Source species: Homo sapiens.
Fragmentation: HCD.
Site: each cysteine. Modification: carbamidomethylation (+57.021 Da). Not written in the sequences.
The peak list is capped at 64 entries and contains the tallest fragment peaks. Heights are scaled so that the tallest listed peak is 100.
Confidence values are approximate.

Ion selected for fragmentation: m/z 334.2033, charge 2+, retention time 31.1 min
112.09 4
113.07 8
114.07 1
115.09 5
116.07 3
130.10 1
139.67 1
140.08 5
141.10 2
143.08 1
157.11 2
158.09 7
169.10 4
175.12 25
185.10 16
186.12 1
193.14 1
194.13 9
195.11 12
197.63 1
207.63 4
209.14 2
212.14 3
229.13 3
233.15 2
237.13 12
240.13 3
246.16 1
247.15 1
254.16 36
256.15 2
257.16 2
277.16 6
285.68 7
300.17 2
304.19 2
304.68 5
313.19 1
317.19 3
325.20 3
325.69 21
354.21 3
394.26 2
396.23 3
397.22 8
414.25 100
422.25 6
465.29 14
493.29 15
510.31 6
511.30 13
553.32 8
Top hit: RPPAAR, probability 95%
Modifications: none
Elemental formula: C28H50N12O7
Error: -0.7 ppm
Intensity explained: 77%
Bond coverage: 5 of 5
Measured neutral mass: 666.392 Da
Fragment annotation: R-NH3 immonium at 112.09; internal AA-CO at 115.09; internal PA-CO at 141.10; internal AA at 143.08; y(1)-H2O at 157.11; y(1)-NH3 at 158.09; internal PA at 169.10; y(1) at 175.12; internal PP at 195.11; y(4)^2 at 207.63; y(2)-NH3 at 229.13; b(2)-NH3 at 237.13; internal PAA at 240.13; y(2) at 246.16; b(5)^2 at 247.15; b(2) at 254.16; y(5)^2 at 256.15; y(3)-NH3 at 300.17; y(3) at 317.19; precursor-H2O^2 at 325.20; precursor-NH3^2 at 325.69; a(4) at 394.26; y(4)-H2O at 396.23; y(4)-NH3 at 397.22; y(4) at 414.25; b(4) at 422.25; a(5) at 465.29; b(5) at 493.29; y(5) at 511.30